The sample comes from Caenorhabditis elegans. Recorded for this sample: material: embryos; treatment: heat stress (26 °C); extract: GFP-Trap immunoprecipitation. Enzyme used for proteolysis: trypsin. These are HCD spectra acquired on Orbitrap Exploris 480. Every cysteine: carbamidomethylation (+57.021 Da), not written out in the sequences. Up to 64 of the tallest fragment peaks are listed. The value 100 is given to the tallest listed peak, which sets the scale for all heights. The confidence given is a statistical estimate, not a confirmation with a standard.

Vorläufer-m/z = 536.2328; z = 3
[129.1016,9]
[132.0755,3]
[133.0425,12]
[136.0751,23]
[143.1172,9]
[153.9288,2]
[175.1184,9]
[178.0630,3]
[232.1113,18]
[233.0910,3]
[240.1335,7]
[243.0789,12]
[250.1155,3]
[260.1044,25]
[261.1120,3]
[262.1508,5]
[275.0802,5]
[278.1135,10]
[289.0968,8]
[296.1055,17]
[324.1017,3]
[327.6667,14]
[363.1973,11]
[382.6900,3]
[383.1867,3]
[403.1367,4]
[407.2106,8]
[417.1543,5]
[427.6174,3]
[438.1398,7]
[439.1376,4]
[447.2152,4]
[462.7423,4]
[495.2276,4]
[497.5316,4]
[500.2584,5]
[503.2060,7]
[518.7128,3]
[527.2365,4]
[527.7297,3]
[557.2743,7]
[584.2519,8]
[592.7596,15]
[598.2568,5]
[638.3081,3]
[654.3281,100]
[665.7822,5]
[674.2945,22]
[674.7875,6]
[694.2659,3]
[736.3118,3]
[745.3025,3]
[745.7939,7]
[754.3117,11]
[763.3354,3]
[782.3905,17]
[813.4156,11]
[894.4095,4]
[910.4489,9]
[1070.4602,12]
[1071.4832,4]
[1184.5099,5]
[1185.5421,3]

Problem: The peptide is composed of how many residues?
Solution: A total of 13 residues.

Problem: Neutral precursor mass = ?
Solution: 1605.677 Da, calculated as (m/z − 1.00728) × 3.

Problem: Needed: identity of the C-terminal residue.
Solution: Residue: arginine (R).

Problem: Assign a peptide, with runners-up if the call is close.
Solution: VCYNCQQPGHTSR
Match confidence: firm

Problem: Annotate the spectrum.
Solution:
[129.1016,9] unassigned
[132.0755,3] unassigned
[133.0425,12] imm. C(cam)
[136.0751,23] imm. Y
[143.1172,9] unassigned
[153.9288,2] unassigned
[175.1184,9] y1+
[178.0630,3] unassigned
[232.1113,18] a2+
[233.0910,3] unassigned
[240.1335,7] unassigned
[243.0789,12] unassigned
[250.1155,3] internal-YN-CO
[260.1044,25] b2+
[261.1120,3] unassigned
[262.1508,5] y2+
[275.0802,5] internal-NC
[278.1135,10] internal-YN
[289.0968,8] internal-CQ
[296.1055,17] internal-CY-CO
[324.1017,3] internal-CY
[327.6667,14] y6++
[363.1973,11] y3+
[382.6900,3] y7-H2O++
[383.1867,3] y7-NH3++
[403.1367,4] internal-NCQ
[407.2106,8] unassigned
[417.1543,5] internal-CQQ
[427.6174,3] unassigned
[438.1398,7] internal-CYN
[439.1376,4] unassigned
[447.2152,4] y8-NH3++
[462.7423,4] unassigned
[495.2276,4] unassigned
[497.5316,4] unassigned
[500.2584,5] y4+
[503.2060,7] y12+++
[518.7128,3] unassigned
[527.2365,4] y9-NH3++
[527.7297,3] unassigned
[557.2743,7] y5+
[584.2519,8] y10-NH3++
[592.7596,15] y10++
[598.2568,5] unassigned
[638.3081,3] unassigned
[654.3281,100] y6+
[665.7822,5] y11-NH3++
[674.2945,22] y11++
[674.7875,6] unassigned
[694.2659,3] unassigned
[736.3118,3] unassigned
[745.3025,3] y12-H2O++
[745.7939,7] y12-NH3++
[754.3117,11] y12++
[763.3354,3] unassigned
[782.3905,17] y7+
[813.4156,11] unassigned
[894.4095,4] unassigned
[910.4489,9] y8+
[1070.4602,12] y9+
[1071.4832,4] unassigned
[1184.5099,5] y10+
[1185.5421,3] unassigned